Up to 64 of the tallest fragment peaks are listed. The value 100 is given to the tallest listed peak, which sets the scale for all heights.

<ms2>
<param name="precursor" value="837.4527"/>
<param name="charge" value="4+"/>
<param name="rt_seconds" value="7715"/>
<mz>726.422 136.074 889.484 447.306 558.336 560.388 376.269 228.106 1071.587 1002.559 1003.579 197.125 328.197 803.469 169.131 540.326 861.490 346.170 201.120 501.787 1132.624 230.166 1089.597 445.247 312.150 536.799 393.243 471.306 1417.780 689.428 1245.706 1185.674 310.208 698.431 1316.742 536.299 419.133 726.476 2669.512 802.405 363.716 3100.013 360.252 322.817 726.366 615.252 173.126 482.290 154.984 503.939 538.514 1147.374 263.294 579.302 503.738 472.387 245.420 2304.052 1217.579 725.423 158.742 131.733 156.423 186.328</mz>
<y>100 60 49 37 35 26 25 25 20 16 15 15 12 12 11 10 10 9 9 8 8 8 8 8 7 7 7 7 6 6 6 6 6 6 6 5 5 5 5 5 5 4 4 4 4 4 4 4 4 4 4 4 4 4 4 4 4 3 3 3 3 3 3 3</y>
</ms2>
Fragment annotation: 376.269 = y1 +K(tmt) | 447.306 = y2 +A | 560.388 = y3 +L | 689.428 = y4 +E | 803.469 = y5 +N | 1003.579 = y7 +LS | 1132.624 = y8 +E | 1245.706 = y9 +L | 1316.742 = y10 +A | 1417.780 = y11 +T | 471.306 = b3 +(tmt)-GLA | 558.336 = b4 +S | 726.422 = b6 +PA | 889.484 = b7 +Y | 1002.559 = b8 +L | 1089.597 = b9 +S | 540.326 = b4-H2O | 1071.587 = b9-H2O | 698.431 = a6 | 861.490 = a7 | 169.131 = int. PV-CO | 173.126 = int. LS-CO | 197.125 = int. PV | 201.120 = int. LS | 310.208 = int. PVL | 312.150 = int. DPV | 419.133 = int. SSED | 482.290 = int. PVLTA | 136.074 = imm. Y | 230.166 = tag ion
Best match: (tmt)-GLASPAYLSLSSEDPVLTALELSNELAK(tmt)
Assignment confidence: very high
Lower-ranked matches: n/a
PTMs: a TMT 6/10/11-plex tag on the N-terminus and a TMT 6/10/11-plex tag on K28 | Monoisotopic mass: 3345.8325 Da | Bonds covered: 16 of 27 | Observed mass: 3345.782 Da | Residues the ladder does not order: G1-A3, P5-A6, L10-L17, L22-S23

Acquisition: Species of origin: Mus musculus. Cleavage enzyme: trypsin. Acquired on Orbitrap Exploris 240 with HCD.